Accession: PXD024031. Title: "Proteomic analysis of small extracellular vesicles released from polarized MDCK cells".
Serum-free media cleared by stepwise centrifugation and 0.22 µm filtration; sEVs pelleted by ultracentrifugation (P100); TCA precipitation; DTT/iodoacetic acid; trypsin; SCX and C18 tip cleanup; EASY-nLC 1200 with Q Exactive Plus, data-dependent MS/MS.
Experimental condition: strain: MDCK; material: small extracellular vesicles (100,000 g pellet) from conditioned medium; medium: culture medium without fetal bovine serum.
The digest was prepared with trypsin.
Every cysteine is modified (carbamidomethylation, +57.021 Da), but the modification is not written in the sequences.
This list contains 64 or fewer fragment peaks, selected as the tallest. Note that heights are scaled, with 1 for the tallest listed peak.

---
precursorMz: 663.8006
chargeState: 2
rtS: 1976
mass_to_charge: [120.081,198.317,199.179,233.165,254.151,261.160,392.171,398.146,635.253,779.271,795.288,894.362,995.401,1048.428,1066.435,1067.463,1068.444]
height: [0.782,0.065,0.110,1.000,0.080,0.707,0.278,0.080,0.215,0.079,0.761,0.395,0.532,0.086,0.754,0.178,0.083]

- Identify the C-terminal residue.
  It is arginine (R).

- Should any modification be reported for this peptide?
  No, none to report.

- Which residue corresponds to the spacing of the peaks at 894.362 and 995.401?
  The residue mass of threonine (T) is 101.048, which matches the gap of 101.039.

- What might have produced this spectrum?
  - FLATVCQDCGR | 99%

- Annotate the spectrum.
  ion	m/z
imm F	120.081
a2	233.165
b2	261.160
y3	392.171
y6++	398.146
y5	635.253
y6	795.288
y7	894.362
y8	995.401
y9-H2O	1048.428
y9	1066.435